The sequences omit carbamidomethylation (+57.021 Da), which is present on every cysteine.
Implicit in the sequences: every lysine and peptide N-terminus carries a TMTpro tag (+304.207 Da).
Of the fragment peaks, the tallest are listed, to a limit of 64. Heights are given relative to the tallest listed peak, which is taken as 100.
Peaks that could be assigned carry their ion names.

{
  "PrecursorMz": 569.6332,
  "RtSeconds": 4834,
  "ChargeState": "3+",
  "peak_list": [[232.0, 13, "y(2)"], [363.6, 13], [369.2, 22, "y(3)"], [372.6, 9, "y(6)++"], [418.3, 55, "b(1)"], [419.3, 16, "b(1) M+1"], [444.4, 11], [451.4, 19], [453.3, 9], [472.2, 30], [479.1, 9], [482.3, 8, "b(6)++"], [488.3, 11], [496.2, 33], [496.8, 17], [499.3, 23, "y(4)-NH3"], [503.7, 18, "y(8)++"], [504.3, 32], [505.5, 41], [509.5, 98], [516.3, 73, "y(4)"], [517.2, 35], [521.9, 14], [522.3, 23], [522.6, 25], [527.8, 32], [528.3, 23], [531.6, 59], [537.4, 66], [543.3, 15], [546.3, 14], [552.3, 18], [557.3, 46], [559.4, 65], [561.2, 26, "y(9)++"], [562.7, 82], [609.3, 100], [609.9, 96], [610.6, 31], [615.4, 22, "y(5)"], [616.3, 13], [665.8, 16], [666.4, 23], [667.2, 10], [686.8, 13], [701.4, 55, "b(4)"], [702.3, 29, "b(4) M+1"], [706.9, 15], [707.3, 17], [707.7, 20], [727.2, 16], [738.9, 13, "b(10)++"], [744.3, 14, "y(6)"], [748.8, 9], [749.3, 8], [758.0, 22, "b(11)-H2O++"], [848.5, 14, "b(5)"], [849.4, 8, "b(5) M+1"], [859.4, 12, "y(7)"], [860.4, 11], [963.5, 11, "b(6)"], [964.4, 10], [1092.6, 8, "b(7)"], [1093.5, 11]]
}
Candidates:
  LPADFDEVFHGR	99%
Modified residues: only the fixed ones
Formula: C72[13C]7H116N18[15N]2O22
Intensity explained: 27%
Cleavages seen: 9 of 11
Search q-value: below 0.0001
From protein: Phosphatase YieH (KY5_4527, A0A291QDL7)
Residues: 65-76
Protein's organism: Streptomyces formicae
Precursor neutral mass: 1705.878 Da

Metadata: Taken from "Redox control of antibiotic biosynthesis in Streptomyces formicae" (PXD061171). Organism of origin: Streptomyces formicae. Conditions of this sample: material: whole-cell biomass; medium: SFM agar; time: 5 days growth. Cleavage enzyme: trypsin. Recorded with CID fragmentation (instrument: Orbitrap Eclipse). Expect fragment mass errors of up to 0.5 m/z.